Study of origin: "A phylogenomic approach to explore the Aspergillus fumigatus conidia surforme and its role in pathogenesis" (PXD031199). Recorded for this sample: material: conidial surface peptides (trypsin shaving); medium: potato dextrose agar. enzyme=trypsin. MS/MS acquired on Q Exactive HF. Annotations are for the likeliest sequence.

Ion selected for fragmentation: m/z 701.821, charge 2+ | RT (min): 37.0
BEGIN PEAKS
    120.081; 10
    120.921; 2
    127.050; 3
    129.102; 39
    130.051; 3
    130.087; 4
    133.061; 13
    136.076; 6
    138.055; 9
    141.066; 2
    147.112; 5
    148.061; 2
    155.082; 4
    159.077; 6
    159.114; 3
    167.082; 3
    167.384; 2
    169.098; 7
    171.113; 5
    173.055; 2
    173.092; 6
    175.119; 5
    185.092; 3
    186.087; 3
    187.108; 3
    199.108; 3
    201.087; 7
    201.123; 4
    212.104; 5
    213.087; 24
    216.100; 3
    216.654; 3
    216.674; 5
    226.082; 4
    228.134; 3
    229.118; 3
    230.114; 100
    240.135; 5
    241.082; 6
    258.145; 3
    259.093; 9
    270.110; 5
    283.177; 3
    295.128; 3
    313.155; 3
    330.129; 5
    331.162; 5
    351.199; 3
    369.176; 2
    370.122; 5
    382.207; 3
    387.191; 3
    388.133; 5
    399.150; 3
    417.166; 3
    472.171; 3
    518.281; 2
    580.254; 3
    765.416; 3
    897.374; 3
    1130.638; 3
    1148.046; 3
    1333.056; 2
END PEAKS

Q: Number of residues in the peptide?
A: 13 residues in total.

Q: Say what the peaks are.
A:
133.06  y1
141.07  internal SA-H2O
159.08  internal SA
159.11  a2
169.10  b2-H2O
171.11  internal TP-CO
173.09  internal AE-CO
186.09  internal AN
187.11  b2
199.11  internal TP
201.09  internal AE
212.10  y2-H2O
213.09  y2-NH3
228.13  internal NL
230.11  y2
240.14  b3-H2O
241.08  internal EE-H2O
258.15  b3
259.09  internal EE
313.16  y3-H2O
330.13  internal AEE
331.16  y3
369.18  b4-H2O
387.19  b4
388.13  internal EEE
417.17  internal SAEE

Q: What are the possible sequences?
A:
- VSAEEEEANLTPN, 0.99

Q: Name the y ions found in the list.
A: y1, y2 and y3.

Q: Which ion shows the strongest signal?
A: m/z 230.114 is labelled y2, which refers to the last 2 residues (PN), charge 1+.

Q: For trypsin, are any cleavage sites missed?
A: Missed cleavages: none.